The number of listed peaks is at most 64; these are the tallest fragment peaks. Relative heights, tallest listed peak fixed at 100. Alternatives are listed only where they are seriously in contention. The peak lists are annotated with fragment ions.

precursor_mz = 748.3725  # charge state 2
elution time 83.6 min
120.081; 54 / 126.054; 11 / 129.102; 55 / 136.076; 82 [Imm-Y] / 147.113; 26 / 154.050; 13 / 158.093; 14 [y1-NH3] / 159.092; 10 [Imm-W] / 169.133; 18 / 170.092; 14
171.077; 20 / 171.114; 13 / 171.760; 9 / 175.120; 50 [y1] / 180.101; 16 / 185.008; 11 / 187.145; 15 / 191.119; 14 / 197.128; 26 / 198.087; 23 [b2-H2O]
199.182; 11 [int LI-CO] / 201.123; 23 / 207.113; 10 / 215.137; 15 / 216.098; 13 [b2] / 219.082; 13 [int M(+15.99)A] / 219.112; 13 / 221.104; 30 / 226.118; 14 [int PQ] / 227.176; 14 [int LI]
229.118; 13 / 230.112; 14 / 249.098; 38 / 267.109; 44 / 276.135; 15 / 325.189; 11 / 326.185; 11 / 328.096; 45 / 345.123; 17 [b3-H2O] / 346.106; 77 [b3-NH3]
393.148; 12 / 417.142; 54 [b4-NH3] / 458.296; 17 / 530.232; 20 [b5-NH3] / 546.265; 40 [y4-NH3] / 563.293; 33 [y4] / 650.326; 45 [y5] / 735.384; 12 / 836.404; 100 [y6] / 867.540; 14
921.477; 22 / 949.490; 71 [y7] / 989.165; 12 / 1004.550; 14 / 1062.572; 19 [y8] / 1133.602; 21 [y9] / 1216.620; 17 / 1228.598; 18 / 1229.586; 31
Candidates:
1) QSM(+15.99)ALIWSPQYR	near certain
Modifications: oxidation on M3
Elemental formula: C67H102N18O19S
Mass error: +1.0 ppm
Share of listed intensity explained: 49%
Cleavages seen: 8 of 11
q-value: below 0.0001
Organism: Proteus mirabilis
Order not shown by the fragments: Q1-S2, P9-Y11

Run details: The study covers Candida albicans and Proteus mirabilis HI4320. Experimental condition: strain: HI4320; medium: KBM cell culture medium; treatment: none (unconditioned medium); time: 5 h. Protease used: trypsin. Measurements were performed with Q Exactive HF as the instrument.